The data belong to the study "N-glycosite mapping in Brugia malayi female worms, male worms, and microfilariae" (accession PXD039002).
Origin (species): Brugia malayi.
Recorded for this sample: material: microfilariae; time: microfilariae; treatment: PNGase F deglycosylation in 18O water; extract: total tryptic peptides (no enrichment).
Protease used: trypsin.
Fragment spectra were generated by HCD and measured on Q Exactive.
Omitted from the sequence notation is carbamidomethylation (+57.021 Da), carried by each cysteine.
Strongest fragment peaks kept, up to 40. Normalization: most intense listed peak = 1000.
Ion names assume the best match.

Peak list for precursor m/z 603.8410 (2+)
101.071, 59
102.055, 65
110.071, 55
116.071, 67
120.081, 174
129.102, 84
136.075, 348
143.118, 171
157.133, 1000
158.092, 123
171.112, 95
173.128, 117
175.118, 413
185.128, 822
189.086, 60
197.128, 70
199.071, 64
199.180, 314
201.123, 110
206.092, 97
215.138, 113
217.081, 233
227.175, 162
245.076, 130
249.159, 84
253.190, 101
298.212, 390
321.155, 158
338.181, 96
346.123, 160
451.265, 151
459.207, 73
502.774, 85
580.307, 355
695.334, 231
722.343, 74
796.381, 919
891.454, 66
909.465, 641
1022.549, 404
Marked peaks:
175.118	y1+ +R
338.181	y2+ +Y
451.265	y3+ +L
580.307	y4+ +E
695.334	y5+ +D
796.381	y6+ +T
909.465	y7+ +L
1022.549	y8+ +L
185.128	b2+ +AL
298.212	b3+ +L
158.092	y1-NH3+
321.155	y2-NH3+
891.454	y7-H2O+
502.774	y8-H2O++
157.133	a2+
189.086	internal-TD-CO
197.128	internal-LT-H2O
199.071	internal-TD-H2O
199.180	internal-LL-CO
215.138	internal-LT
217.081	internal-TD
227.175	internal-LL
245.076	internal-DE
346.123	internal-TDE
459.207	internal-LTDE
102.055	Imm-E
136.075	Imm-Y
Candidates:
1. ALLLTDELYR, probability 0.99
Modified residues: none | Molecular formula: C55H91N13O17 | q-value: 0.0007 | Observed mass: 1205.667 Da | Residues whose order the peaks leave open: A1-L2